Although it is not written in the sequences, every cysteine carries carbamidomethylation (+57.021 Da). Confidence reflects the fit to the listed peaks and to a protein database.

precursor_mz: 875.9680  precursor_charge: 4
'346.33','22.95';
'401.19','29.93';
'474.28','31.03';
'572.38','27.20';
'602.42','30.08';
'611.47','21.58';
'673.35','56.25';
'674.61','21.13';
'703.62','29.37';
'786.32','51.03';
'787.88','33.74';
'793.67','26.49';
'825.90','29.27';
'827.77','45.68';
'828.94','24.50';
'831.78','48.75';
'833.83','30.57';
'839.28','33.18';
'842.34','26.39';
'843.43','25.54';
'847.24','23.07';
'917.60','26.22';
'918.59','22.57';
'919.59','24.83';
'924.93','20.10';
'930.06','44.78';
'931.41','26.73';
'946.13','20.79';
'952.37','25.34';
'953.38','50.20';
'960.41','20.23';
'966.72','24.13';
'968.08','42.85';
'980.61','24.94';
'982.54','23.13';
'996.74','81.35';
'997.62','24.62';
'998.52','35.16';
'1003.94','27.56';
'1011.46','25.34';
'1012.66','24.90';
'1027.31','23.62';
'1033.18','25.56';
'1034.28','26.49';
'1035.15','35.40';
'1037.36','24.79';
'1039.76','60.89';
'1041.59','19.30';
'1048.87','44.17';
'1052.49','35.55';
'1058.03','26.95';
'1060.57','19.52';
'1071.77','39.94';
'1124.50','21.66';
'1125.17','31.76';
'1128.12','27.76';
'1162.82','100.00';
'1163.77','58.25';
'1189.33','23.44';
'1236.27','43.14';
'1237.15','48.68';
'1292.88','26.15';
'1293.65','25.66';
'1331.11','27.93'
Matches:
1. DTLAIAQKGLIEGGETHLFTPMFLMIAKKPET [99%]
Mods: none; Theoretical neutral mass: 3499.8459 Da; Mass error: -0.9 ppm; Matched intensity: 36%; Bond coverage: 17 of 31; Protein's organism: Schizosaccharomyces pombe; Precursor neutral mass: 3499.843 Da
Fragment ions: 1162.82: b22++ | 996.74: y27+++ | 673.35: y6+ | 786.32: y7+ | 1048.87: b20++ | 1236.27: b23++ | 998.52: b19++ | 474.28: y4+ | 602.42: y5+ | 401.19: b4+ | 703.62: y12++ | 1331.11: y24++ | 1128.12: b31+++ | 1034.28: y28+++ | 917.60: y8+ | 1292.88: b24++ | 952.37: y16++ | 1011.46: b10+ | 1189.33: y21++ | 1124.50: y20++

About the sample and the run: Origin (species): Schizosaccharomyces pombe OY26. The sample: strain: oy26; material: whole cell lysate; extract: in-gel digest with AspN. The protein sample was treated with Asp-N for digestion. Data were collected with CID fragmentation on LTQ Orbitrap Elite. Fragment masses are of low resolution, good to about 0.5 m/z.